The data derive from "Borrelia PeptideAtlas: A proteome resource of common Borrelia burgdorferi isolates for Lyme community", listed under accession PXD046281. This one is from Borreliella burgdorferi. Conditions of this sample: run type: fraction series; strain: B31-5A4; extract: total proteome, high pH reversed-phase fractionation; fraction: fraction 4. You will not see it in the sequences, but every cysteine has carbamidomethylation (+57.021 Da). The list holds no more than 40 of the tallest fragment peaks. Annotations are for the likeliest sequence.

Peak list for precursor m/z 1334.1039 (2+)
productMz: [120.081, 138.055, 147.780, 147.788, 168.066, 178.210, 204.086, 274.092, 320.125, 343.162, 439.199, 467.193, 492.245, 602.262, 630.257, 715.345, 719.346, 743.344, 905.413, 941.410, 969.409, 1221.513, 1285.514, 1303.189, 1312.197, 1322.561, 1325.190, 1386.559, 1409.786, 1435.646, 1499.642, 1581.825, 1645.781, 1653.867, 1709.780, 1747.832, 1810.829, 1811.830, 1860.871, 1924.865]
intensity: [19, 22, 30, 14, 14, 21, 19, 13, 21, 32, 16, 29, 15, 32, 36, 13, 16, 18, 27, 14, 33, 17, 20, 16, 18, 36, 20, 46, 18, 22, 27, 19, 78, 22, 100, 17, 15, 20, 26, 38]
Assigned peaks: -
Leading candidate: unassigned